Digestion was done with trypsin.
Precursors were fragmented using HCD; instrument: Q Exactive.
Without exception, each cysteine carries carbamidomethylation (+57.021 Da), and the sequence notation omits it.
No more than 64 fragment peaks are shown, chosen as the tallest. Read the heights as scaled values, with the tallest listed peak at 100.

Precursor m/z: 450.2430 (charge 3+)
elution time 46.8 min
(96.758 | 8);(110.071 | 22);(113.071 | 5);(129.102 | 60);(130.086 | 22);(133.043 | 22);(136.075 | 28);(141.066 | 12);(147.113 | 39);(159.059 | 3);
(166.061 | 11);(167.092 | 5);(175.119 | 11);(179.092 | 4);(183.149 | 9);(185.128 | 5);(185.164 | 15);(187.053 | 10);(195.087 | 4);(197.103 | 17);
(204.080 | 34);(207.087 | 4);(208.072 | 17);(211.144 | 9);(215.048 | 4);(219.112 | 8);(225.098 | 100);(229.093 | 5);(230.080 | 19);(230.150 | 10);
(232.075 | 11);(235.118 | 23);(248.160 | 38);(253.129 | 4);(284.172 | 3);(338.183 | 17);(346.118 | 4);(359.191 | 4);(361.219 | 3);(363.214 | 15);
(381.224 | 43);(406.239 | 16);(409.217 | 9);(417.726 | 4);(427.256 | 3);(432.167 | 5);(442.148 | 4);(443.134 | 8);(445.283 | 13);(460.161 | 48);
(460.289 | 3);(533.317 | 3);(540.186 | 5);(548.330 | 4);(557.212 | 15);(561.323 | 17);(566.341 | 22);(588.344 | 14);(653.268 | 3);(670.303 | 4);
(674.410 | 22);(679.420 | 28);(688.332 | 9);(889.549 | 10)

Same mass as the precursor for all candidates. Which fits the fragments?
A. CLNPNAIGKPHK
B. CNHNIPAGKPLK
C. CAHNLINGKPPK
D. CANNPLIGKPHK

Chosen: D (CANNPLIGKPHK). Looking at matched b and y ions, we get 6 for A, 1 for B, 2 for C and 11 for D.

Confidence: 0.99
Identified fragments: y(1) = 147.113, y(2) = 284.172, y(3) = 381.224, y(5) = 566.341, y(6) = 679.420, y(8)++ = 445.283, b(2) = 232.075, b(3) = 346.118, b(4) = 460.161, b(5) = 557.212, b(6) = 670.303, y(1)-H2O = 129.102, y(1)-NH3 = 130.086, y(3)-H2O = 363.214, b(4)-H2O = 442.148, b(4)-NH3 = 443.134, b(5)-NH3 = 540.186, b(6)-NH3 = 653.268, a(1) = 133.043, a(2) = 204.080, a(4) = 432.167, imm. H = 110.071
Another precursor seems to contribute: SHIALETK [z=2] - b(2) = 225.098, y(2) = 248.160, b(3) = 338.183, b(4) = 409.217, y(5) = 561.323, y(6) = 674.410